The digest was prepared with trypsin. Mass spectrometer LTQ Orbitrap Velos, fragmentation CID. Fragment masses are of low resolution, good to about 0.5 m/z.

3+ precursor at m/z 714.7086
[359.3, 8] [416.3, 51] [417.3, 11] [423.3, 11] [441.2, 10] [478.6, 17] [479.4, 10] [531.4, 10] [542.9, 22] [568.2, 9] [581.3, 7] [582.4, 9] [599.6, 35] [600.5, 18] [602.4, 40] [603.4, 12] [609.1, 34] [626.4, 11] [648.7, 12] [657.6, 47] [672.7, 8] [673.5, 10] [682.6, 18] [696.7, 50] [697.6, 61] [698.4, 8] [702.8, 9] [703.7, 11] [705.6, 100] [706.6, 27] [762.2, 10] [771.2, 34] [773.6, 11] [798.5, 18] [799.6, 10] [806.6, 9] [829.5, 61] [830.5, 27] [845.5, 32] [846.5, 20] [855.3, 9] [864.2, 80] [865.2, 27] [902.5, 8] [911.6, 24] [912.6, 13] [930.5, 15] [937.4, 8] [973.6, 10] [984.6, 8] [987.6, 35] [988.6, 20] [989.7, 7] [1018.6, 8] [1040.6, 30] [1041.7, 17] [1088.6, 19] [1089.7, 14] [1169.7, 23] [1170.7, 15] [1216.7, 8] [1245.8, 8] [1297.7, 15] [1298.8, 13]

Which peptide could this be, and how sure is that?
LREQVATLEEQKDADLQR
Match probability: 0.99
Alternative assignments: nothing close

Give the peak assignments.
m/z 359.3: y6 2+
m/z 416.3: y3
m/z 417.3: y3 13C
m/z 423.3: y7 2+
m/z 531.4: y4
m/z 542.9: y9-H2O 2+
m/z 602.4: y5
m/z 603.4: y5 13C
m/z 626.4: b5
m/z 672.7: y11 2+
m/z 697.6: b6
m/z 698.4: b6 13C
m/z 771.2: b13 2+
m/z 798.5: b7
m/z 799.6: b7 13C
m/z 806.6: b14 2+
m/z 845.5: y7
m/z 846.5: y7 13C
m/z 864.2: b15 2+
m/z 911.6: b8
m/z 912.6: b8 13C
m/z 937.4: y16 2+
m/z 973.6: y8
m/z 984.6: b17 2+
m/z 1040.6: b9
m/z 1041.7: b9 13C
m/z 1169.7: b10
m/z 1170.7: b10 13C
m/z 1297.7: b11
m/z 1298.8: b11 13C

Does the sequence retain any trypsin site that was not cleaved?
The sequence shows 2: after R2 and K12.

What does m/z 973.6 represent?
m/z 973.6 is y8: the last 8 residues (QKDADLQR), charge 1+.